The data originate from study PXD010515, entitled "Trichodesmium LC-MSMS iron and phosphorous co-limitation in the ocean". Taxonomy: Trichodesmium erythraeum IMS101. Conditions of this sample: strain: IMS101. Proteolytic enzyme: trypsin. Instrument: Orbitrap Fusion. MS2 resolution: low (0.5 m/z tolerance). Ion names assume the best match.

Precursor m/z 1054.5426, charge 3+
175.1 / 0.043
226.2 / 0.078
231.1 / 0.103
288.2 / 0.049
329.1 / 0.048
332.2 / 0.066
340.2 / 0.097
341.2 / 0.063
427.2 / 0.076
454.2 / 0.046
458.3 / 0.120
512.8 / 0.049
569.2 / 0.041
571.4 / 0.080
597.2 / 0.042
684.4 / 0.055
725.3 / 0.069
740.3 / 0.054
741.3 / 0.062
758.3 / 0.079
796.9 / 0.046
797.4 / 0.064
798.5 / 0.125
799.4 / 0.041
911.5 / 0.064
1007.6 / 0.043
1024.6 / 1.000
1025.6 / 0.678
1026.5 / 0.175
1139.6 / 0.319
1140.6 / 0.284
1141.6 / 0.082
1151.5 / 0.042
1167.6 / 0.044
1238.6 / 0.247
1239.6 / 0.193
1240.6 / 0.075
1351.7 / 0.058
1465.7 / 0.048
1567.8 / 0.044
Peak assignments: 175.1 [y1 +R]; 288.2 [y2 +L]; 458.3 [y4 +GL]; 571.4 [y5 +I]; 684.4 [y6 +L]; 798.5 [y7 +N]; 1024.6 [y9 +PE]; 512.8 [y9^2+]; 1139.6 [y10 +D]; 1238.6 [y11 +V]; 1351.7 [y12 +L]; 231.1 [b2 +TE]; 332.2 [b3 +T]; 758.3 [b7]; 1007.6 [y9-NH3]; 740.3 [b7-H2O]; 741.3 [b7-NH3]; 799.4 [y7 iso1]; 1025.6 [y9 iso1]; 1140.6 [y10 iso1]
Possible sequences:
#1 TETPQNSPNQEQQLTNLVDPENLIGLLR - 0.99
PTMs: none
Theoretical neutral mass: 3160.6000 Da
Mass error: +1.9 ppm
Share of listed intensity explained: 71%
Bonds covered: 13 of 27
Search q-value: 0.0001
Protein match: RuBisCO accumulation factor 1 (raf1, Q10XM9)
Position in protein: 2-29
Observed mass: 3160.606 Da